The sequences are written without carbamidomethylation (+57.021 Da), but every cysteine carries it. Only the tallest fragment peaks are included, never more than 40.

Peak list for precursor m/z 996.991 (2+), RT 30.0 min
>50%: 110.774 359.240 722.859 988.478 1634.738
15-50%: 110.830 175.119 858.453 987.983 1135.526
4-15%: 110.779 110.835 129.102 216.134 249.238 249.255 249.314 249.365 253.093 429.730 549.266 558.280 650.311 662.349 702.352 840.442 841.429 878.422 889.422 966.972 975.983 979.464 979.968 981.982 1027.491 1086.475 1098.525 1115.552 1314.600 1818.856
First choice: SKFADLSEAAN[Deamidated]RNNDALR 90%
Modifications: deamidation on N11
Matched intensity: 74%
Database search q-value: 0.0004
Protein's organism: Homo sapiens
Residues whose order the peaks leave open: S1-K2, F3-D5, S7-E8, A9-N11, N13-D15, A16-L17
Peak labels:
y1	175.119
y3	359.240
y6	702.352
y7	858.453
y10	1115.552
y10^2+	558.280
y13^2+	722.859
y16^2+	889.422
b2	216.134
b5	549.266
b6	662.349
b8	878.422
b11	1135.526
b15	1634.738
b17	1818.856
y7-H2O	840.442
y7-NH3	841.429
y9-NH3	1027.491
y10-NH3	1098.525
y12-NH3	1314.600
precursor-H2O^2+	987.983
precursor-NH3^2+	988.478

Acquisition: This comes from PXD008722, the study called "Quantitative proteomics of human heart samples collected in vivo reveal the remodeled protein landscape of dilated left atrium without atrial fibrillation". The sample under study is from Homo sapiens. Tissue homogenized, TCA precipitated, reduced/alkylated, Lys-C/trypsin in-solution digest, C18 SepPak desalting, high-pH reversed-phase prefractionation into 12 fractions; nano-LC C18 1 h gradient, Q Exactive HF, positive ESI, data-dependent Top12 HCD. Sample conditions: material: right atrium biopsy; clinical group: mitral valve regurgitation; fraction: 1. The digesting enzyme was trypsin. Which fragmentation method? HCD.